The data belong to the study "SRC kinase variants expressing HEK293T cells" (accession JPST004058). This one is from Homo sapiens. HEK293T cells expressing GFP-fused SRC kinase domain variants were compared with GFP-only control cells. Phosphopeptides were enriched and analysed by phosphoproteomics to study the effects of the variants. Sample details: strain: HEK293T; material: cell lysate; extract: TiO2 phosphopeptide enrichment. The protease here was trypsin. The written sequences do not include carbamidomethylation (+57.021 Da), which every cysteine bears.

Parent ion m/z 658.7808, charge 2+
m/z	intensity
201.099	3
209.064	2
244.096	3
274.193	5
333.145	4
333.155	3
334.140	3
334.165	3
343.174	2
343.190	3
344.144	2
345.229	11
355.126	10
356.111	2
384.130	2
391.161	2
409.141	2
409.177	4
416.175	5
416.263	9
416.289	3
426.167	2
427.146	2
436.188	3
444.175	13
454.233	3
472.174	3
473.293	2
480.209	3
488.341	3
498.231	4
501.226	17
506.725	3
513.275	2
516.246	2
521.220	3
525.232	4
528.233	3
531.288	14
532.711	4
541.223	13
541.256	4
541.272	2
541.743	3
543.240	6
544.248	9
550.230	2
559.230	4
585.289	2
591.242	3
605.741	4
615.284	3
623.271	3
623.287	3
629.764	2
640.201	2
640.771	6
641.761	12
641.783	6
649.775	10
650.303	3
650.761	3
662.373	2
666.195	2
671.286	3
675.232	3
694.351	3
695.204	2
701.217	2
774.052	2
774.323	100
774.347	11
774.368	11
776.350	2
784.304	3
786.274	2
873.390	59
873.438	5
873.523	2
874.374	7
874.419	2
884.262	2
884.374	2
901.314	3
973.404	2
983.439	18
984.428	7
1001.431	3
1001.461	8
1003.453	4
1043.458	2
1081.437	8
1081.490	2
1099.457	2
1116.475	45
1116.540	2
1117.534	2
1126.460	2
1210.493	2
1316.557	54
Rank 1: AEDQVY[Phospho]DAAVR
Posterior probability: 99%
Calculated mass: 1315.5446 Da; Precursor mass error: +1.9 ppm; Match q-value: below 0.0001; Protein's organism: Homo sapiens; Stretches of unproven order: V10-R11
Explained peaks:
mz,ion
274.193,y2
345.229,y3
416.263,y4
426.167,b4-H2O
427.146,b4-NH3
444.175,b4
501.226,y8++
513.275,y5-H2O
525.232,b5-H2O
531.288,y5
543.240,b5
550.230,y9-NH3++
623.271,y10++
649.775,p-H2O++
774.323,y6
786.274,b6
873.390,y7
884.262,b7-NH3
901.314,b7
983.439,y8-H2O
984.428,y8-NH3
1001.431,y8
1099.457,y9-NH3
1116.475,y9
1316.557,p